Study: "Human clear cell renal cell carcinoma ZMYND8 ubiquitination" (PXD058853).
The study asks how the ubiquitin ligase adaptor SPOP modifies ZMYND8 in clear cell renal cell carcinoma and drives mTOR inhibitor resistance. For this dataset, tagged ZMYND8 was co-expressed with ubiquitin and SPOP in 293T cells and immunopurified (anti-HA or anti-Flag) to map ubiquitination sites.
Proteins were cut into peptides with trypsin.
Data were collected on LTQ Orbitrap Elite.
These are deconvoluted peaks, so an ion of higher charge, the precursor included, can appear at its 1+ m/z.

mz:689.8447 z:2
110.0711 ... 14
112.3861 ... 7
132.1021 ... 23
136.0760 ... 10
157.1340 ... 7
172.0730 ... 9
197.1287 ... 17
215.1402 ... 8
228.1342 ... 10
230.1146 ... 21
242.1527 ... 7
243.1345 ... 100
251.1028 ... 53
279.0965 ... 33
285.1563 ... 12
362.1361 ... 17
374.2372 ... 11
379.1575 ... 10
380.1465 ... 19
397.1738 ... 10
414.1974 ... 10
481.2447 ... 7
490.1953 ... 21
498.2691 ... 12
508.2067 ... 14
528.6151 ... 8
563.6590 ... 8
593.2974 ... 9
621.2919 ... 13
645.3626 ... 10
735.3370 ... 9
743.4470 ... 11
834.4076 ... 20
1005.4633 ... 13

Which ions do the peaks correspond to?
132.1021 -> y1; 136.0760 -> Y immonium; 172.0730 -> int(GN); 228.1342 -> int(IN); 230.1146 -> int(TQ); 242.1527 -> int(QI); 243.1345 -> y2-H2O; 251.1028 -> a2; 279.0965 -> b2; 285.1563 -> int(GNL); 362.1361 -> b3-H2O; 380.1465 -> b3; 414.1974 -> int(GNLE); 490.1953 -> b4-H2O; 508.2067 -> b4; 593.2974 -> a5; 621.2919 -> b5; 735.3370 -> b6; 834.4076 -> b7; 1005.4633 -> b9

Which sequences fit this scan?
DYTQINVGNLEL, very high

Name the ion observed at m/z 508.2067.
m/z 508.2067 corresponds to b4, i.e. the first 4 residues (DYTQ), charge 1+.

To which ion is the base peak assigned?
m/z: 243.1345 | Ion: y2-H2O | Description: the last 2 residues (EL), charge 1+ after loss of water